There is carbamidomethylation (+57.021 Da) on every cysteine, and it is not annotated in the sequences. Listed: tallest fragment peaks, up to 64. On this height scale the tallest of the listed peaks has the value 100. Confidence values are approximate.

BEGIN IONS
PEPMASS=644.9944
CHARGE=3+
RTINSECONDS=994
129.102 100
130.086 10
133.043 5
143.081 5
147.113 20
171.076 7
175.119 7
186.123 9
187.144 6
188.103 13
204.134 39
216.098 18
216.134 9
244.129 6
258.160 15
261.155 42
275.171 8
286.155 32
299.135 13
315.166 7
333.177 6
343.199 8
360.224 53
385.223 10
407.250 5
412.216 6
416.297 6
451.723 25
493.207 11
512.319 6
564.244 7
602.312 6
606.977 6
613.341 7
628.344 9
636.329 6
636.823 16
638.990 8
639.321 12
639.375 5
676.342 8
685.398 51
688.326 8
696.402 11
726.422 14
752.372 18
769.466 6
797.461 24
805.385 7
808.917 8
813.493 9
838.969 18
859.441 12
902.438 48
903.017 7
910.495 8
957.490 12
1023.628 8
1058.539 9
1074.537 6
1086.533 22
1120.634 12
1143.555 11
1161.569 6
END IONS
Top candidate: NTTIKEESKPEQCLAGK (secure, 99%)
Precursor mass error: -0.5 ppm
Explained intensity: 43%
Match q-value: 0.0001
Protein: Phosphatidate phosphatase LPIN1 (LPIN1, Q14693)
Protein positions: 561-577
Organism: Homo sapiens
Precursor neutral mass: 1931.961 Da
Order taken from the database: E6-K9, Q12-L14
Assignments: y1 at 147.113 | y2 at 204.134 | y3 at 275.171 | y6 at 676.342 | y7 at 805.385 | y8 at 902.438 | y8++ at 451.723 | y12++ at 688.326 | y13++ at 752.372 | y14++ at 808.917 | y15++ at 859.441 | y16+++ at 606.977 | b2 at 216.098 | y1-H2O at 129.102 | y1-NH3 at 130.086 | y2-H2O at 186.123 | b3-H2O at 299.135 | b4-H2O at 412.216 | a2 at 188.103 | precursor-H2O+++ at 638.990 | precursor-NH3+++ at 639.321 | imm C(cam) at 133.043

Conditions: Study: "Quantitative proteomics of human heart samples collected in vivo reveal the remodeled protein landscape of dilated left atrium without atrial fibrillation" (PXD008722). Source organism: Homo sapiens. Conditions of this sample: material: right atrium biopsy; clinical group: mitral valve regurgitation; fraction: 2. Protease for the digest: trypsin. Mass spectrometer Q Exactive, fragmentation HCD.